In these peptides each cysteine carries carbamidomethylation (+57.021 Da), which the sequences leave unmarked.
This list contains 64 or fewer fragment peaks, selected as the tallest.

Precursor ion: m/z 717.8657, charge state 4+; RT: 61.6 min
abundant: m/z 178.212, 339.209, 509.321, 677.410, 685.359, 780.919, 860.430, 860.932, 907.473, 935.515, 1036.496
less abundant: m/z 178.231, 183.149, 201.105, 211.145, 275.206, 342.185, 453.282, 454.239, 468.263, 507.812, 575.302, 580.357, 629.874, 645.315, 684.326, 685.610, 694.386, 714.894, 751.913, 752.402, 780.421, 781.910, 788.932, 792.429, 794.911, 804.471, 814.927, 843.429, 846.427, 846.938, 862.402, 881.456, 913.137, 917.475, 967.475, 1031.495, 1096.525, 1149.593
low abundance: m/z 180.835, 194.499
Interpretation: MPLK[+114.0429]TLHPLLEDGCIEDDPAPHKK
Chance of being right: 0.99
Could also be: none
Mods: a diglycine remnant of ubiquitin on K4; Bonds covered: 17 of 23; Taxon: Homo sapiens
Peak labels:
| m/z | ion |
|---|---|
| 275.206 | y(2) |
| 509.321 | y(4) |
| 580.357 | y(5) |
| 677.410 | y(6) |
| 339.209 | y(6)++ |
| 792.429 | y(7) |
| 907.473 | y(8) |
| 454.239 | y(8)++ |
| 1036.496 | y(9) |
| 1149.593 | y(10) |
| 575.302 | y(10)++ |
| 862.402 | y(15)++ |
| 967.475 | y(17)++ |
| 645.315 | y(17)+++ |
| 913.137 | y(23)+++ |
| 342.185 | b(3) |
| 685.359 | b(5) |
| 935.515 | b(7) |
| 468.263 | b(7)++ |
| 629.874 | b(10)++ |
| 694.386 | b(11)++ |
| 751.913 | b(12)++ |
| 780.421 | b(13)++ |
| 860.430 | b(14)++ |
| 1096.525 | b(18)++ |
| 201.105 | a(2) |
| 183.149 | int. PL-CO |
| 211.145 | int. PL |
| 453.282 | int. PLK[+114.0429] |
| 804.471 | int. PLK[+114.0429]TLH |
| 780.919 | b(13)++ iso1 |
| 860.932 | b(14)++ iso1 |

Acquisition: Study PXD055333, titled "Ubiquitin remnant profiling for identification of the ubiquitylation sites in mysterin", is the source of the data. The sample is from Homo sapiens. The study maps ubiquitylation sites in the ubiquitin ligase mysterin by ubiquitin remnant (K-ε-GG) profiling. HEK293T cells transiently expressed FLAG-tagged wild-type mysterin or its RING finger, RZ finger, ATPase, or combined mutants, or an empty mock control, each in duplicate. Sample conditions: strain: HEK293T; material: cells; genotype: mysterin RING finger and ATPase mutant (H4014N/K2426A/K2775A) overexpression; extract: K-ε-GG ubiquitin remnant peptide enrichment. Enzymatic digestion was performed using trypsin. The instrument was Orbitrap Fusion Lumos, and the fragmentation method was HCD.